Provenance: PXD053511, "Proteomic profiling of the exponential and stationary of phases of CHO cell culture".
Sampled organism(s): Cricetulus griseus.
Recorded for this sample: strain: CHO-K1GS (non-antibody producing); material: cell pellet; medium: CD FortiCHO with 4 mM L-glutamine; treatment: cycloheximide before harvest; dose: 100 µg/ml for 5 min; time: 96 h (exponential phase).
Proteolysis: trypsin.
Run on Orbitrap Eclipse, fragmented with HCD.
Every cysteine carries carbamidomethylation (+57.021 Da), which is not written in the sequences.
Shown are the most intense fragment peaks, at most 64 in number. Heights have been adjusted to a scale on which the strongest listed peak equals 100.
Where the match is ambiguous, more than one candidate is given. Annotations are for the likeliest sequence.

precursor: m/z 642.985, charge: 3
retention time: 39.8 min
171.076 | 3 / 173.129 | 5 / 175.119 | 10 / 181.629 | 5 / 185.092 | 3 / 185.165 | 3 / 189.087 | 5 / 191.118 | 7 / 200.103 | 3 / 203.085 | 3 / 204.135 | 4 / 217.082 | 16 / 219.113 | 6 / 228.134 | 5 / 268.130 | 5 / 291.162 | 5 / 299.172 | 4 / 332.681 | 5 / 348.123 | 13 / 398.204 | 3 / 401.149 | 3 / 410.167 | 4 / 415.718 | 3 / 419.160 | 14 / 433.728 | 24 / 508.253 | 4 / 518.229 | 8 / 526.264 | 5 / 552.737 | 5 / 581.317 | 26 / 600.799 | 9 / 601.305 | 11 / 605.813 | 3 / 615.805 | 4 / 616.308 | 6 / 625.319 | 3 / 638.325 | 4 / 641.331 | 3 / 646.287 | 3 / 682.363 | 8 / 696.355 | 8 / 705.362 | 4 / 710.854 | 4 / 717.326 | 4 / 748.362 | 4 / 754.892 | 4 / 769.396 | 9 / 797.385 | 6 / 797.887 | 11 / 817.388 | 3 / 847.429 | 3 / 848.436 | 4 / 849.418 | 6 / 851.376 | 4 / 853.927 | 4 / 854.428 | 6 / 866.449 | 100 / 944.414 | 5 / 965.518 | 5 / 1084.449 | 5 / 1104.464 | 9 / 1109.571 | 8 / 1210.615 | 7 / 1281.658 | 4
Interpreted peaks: 175.119 y1 +R, 581.317 y5, 291.162 y5^2, 682.363 y6 +T, 769.396 y7 +S, 866.449 y8 +P, 433.728 y8^2, 965.518 y9 +V, 1109.571 y11 +GS, 1210.615 y12 +T, 605.813 y12^2, 1281.658 y13 +A, 641.331 y13^2, 705.362 y14^2 +Q, 754.892 y15^2 +V, 217.082 b2 +TD, 348.123 b3 +M, 419.160 b4 +A, 518.229 b5 +V, 646.287 b6 +Q, 717.326 b7 +A, 332.681 y6-18^2, 848.436 y8-18, 849.418 y8-17, 696.355 y14-18^2, 847.429 y17-17^2, 401.149 b4-18, 944.414 b10-18, 189.087 a2, 185.092 internal PS, 200.103 internal QA, 203.085 internal MA, 228.134 internal VQ, 299.172 internal AVQ
Match: TDMAVQATGSVPSTPTAHR
P(correct): 0.99
Other candidates: none in contention
Chemical formula: C79H131N25O29S | Calculated mass: 1925.9265 Da | Cleavages seen: 13 of 18 | Precursor neutral mass: 1925.933 Da | Residues the ladder does not order: T1-D2, G9-S10, P15-H18